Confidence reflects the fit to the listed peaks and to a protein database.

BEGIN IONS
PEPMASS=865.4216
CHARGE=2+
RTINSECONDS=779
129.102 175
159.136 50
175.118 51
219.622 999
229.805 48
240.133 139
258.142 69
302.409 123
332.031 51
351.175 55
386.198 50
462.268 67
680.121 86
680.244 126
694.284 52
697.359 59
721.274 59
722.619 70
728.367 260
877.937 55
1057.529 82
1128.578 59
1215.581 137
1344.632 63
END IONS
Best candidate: EKQESATLDHESISR (high)
PTMs: none
Chemical formula: C70H116N22O29
Calculated monoisotopic mass: 1728.8279 Da
Precursor error: +0.5 ppm
Explained intensity: 33%
Backbone bonds with an ion: 8 of 14
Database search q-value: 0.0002
Source protein: Manganese resistance protein MNR2 (MNR2, P35724)
Precursor neutral mass: 1728.829 Da
Order not fixed by the main ion series: E1-K2, T7-D9, H10-E11, S12-S14
Assignments:
175.12  y1+
240.13  b2-H2O+
258.14  b2+
386.20  b3+
462.27  y4+
728.37  y6+
1057.53  y9+
1128.58  y10+
1215.58  y11+
1344.63  y12+

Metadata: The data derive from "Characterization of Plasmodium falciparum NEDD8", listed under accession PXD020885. The sample derives from Saccharomyces cerevisiae. Sample conditions: strain: BY4741; material: anti-HA immunoprecipitate of cell lysate; genotype: wild type; treatment: anti-HA immunoprecipitation; medium: YPD; extract: in-gel tryptic digest. The proteins were cleaved with trypsin. Mass spectrometer: Q Exactive HF. Fragmentation method: HCD.